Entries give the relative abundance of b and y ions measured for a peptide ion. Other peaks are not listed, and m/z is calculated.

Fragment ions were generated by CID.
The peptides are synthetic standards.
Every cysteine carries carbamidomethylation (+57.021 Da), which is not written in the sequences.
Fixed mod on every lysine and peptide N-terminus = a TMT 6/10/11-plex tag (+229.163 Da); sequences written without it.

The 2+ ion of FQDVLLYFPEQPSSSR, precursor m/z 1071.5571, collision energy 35
349.183, 40 [y3]
377.239, 90 [b1]
505.297, 110 [b2]
533.268, 140 [y5]
620.324, 1000 [b3]
661.326, 260 [y6]
719.393, 440 [b4]
790.369, 30 [y7]
832.477, 670 [b5]
887.422, 780 [y8]
945.561, 770 [b6]
1034.490, 610 [y9]
1108.624, 610 [b7]
1197.553, 590 [y10]
1255.692, 400 [b8]
1310.638, 410 [y11]
1423.722, 340 [y12]
1481.788, 90 [b10]
1522.790, 550 [y13]
1609.846, 50 [b11]
1637.817, 90 [y14]
1765.875, 80 [y15]
1967.995, 20 [b15]

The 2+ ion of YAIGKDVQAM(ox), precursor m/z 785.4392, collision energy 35
365.149, 60 [y3]
393.234, 100 [b1]
464.271, 160 [b2]
496.321, 70 [b5++]
553.807, 1000 [y8++]
577.355, 160 [b3]
589.326, 40 [y9++]
603.368, 160 [b7++]
634.376, 20 [b4]
667.398, 770 [b8++]
702.916, 900 [b9++]
936.502, 20 [y6]
991.634, 20 [b5]
993.524, 140 [y7]
1106.661, 160 [b6]
1177.645, 90 [y9]
1205.729, 70 [b7]
1333.788, 20 [b8]

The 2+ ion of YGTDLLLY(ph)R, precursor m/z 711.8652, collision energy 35
393.234, 90 [b1]
418.149, 60 [y2]
450.255, 60 [b2]
531.233, 70 [y3]
551.303, 40 [b3]
644.317, 90 [y4]
666.330, 1000 [b4]
757.401, 980 [y5]
779.414, 150 [b5]
872.428, 60 [y6]
892.498, 240 [b6]
973.475, 40 [y7]
1005.582, 200 [b7]
1030.497, 150 [y8]
1248.611, 130 [b8]

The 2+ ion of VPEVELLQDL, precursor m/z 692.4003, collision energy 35
247.129, 32 [y2]
329.239, 322 [b1]
375.187, 322 [y3]
488.271, 193 [y4]
555.334, 97 [b3]
601.356, 193 [y5]
654.402, 322 [b4]
730.398, 97 [y6]
783.445, 516 [b5]
829.467, 64 [y7]
896.529, 774 [b6]
958.509, 64 [y8]
1009.613, 1000 [b7]
1055.562, 322 [y9]
1137.672, 97 [b8]
1252.699, 64 [b9]

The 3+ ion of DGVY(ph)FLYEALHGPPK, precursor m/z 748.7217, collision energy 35
237.168, 30 [y2++]
285.694, 30 [y3++]
314.205, 20 [y4++]
345.197, 160 [b1]
376.276, 700 [y1]
382.734, 150 [y5++]
402.219, 30 [b2]
439.276, 30 [y6++]
473.328, 270 [y2]
474.795, 100 [y7++]
501.287, 50 [b3]
539.316, 60 [y8++]
570.381, 620 [y3]
620.848, 90 [y9++]
627.403, 1000 [y4]
677.390, 130 [y10++]
764.462, 190 [y5]
809.381, 440 [b11++]
837.892, 810 [b12++]
872.439, 70 [y12++]
877.546, 60 [y6]
886.418, 80 [b13++]
891.385, 70 [b5]
921.973, 50 [y13++]
934.945, 50 [b14++]
948.583, 30 [y7]
950.484, 430 [y14++]
1004.469, 260 [b6]
1077.625, 30 [y8]
1167.532, 60 [b7]
1240.689, 20 [y9]
1296.575, 80 [b8]
1367.612, 110 [b9]
1480.696, 210 [b10]

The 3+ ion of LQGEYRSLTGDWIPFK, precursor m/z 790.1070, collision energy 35
310.702, 20 [y3++]
343.254, 20 [b1]
376.276, 80 [y1]
471.313, 20 [b2]
488.774, 20 [b6++]
523.344, 40 [y2]
620.397, 510 [y3]
639.356, 10 [b9++]
657.377, 110 [b4]
667.867, 10 [b10++]
725.380, 1000 [b11++]
733.481, 40 [y4]
818.420, 240 [b12++]
820.440, 10 [b5]
856.472, 190 [y12++]
874.962, 300 [b13++]
919.560, 220 [y5]
920.993, 120 [y13++]
923.488, 10 [b14++]
949.504, 30 [y14++]
997.023, 20 [b15++]
1013.533, 50 [y15++]
1063.573, 10 [b7]
1449.754, 20 [b11]
1748.917, 20 [b13]

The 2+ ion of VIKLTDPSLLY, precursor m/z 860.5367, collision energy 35
329.239, 20 [b1]
442.323, 10 [b2]
507.360, 30 [b5++]
564.873, 1000 [b6++]
592.334, 80 [y5]
656.916, 80 [b8++]
713.458, 270 [b9++]
770.000, 390 [b10++]
799.581, 20 [b3]
912.665, 20 [b4]
1013.712, 20 [b5]
1128.739, 250 [b6]
1278.751, 10 [y9]
1391.835, 10 [y10]

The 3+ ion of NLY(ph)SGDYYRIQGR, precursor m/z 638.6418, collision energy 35
232.140, 10 [y2]
315.196, 20 [y5++]
344.213, 30 [b1]
360.199, 30 [y3]
396.727, 40 [y6++]
457.297, 40 [b2]
473.283, 80 [y4]
478.259, 1000 [y7++]
535.773, 30 [y8++]
564.283, 20 [y9++]
607.799, 30 [y10++]
700.327, 40 [b3]
721.321, 70 [b9++]
729.314, 20 [y11++]
777.863, 30 [b10++]
785.856, 50 [y12++]
787.359, 30 [b4]
841.893, 70 [b11++]
844.380, 30 [b5]
870.403, 80 [b12++]
955.511, 10 [y7]
959.407, 270 [b6]
1122.471, 20 [b7]

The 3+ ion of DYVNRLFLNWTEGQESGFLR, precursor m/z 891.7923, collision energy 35
288.203, 21 [y2]
345.197, 280 [b1]
435.271, 21 [y3]
439.240, 108 [b5++]
492.293, 75 [y4]
495.782, 75 [b6++]
508.260, 140 [b2]
562.273, 97 [y10++]
569.316, 161 [b7++]
579.325, 742 [y5]
607.329, 237 [b3]
625.858, 183 [b8++]
655.312, 21 [y11++]
682.880, 634 [b9++]
708.367, 183 [y6]
721.372, 108 [b4]
768.876, 43 [y13++]
775.919, 462 [b10++]
826.443, 430 [b11++]
836.426, 140 [y7]
842.410, 86 [y14++]
877.473, 527 [b5]
893.448, 65 [y8]
898.952, 21 [y15++]
919.475, 161 [b13++]
977.003, 65 [y16++]
983.505, 398 [b14++]
990.557, 43 [b6]
1022.490, 398 [y9]
1034.024, 118 [y17++]
1048.026, 656 [b15++]
1083.558, 194 [y18++]
1091.542, 237 [b16++]
1120.053, 634 [b17++]
1123.538, 462 [y10]
1137.625, 97 [b7]
1165.090, 1000 [y19++]
1193.587, 323 [b18++]
1250.129, 226 [b19++]
1250.709, 538 [b8]
1309.617, 204 [y11]
1364.752, 108 [b9]
1423.660, 151 [y12]
1536.744, 65 [y13]
1550.832, 32 [b10]
1683.812, 32 [y14]
1780.922, 11 [b12]
1796.897, 43 [y15]
1837.943, 11 [b13]